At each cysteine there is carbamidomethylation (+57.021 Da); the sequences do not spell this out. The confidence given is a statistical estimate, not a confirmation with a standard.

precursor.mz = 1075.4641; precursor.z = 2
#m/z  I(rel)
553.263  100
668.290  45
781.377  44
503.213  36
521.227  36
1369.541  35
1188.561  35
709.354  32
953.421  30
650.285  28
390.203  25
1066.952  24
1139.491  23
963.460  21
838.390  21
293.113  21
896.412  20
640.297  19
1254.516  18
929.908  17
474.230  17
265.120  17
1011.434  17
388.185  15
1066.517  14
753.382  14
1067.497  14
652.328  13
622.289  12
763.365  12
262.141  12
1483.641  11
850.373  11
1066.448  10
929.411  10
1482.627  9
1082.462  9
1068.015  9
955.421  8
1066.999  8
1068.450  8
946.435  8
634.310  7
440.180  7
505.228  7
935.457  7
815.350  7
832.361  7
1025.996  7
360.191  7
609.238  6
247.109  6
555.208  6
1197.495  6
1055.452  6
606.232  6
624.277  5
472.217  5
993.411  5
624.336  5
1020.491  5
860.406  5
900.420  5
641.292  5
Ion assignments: 553.263 is y4+ | 668.290 is b5+ | 781.377 is b6+ | 503.213 is b4-H2O+ | 521.227 is b4+ | 1369.541 is y12+ | 709.354 is y6+ | 953.421 is y8+ | 650.285 is b5-H2O+ | 390.203 is y3+ | 1066.952 is prec-NH3++ | 1139.491 is y10+ | 838.390 is y7+ | 293.113 is b2+ | 896.412 is b7+ | 640.297 is a5+ | 1254.516 is y11+ | 929.908 is y16++ isotope | 265.120 is a2+ | 1011.434 is b8+ | 388.185 is b3-H2O+ | 753.382 is a6+ | 652.328 is y5+ | 763.365 is b6-H2O+ | 262.141 is y2+ | 1483.641 is y13+ isotope | 1066.448 is prec-H2O++ | 929.411 is y16++ | 1482.627 is y13+ | 1082.462 is y9+ | 1068.450 is b9+ | 634.310 is y5-H2O+ | 815.350 is y14++ | 1197.495 is b10+ | 993.411 is b8-H2O+
Rank 1: EYLDFLDDGEDEGVYQDK
Chance of being right: 99%
Formula: C94H132N20O38
Theoretical neutral mass: 2148.9011 Da
Precursor mass error: +5.8 ppm
Backbone bonds with an ion: 14 of 17
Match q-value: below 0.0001
Measured neutral mass: 2148.914 Da
Stretches of unproven order: E1-Y2, L3-D4, D17-K18

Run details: The sample under study is from Adineta vaga. Conditions of this sample: material: whole animal soluble protein extract. Cleavage enzyme: trypsin. Recorded on timsTOF Pro.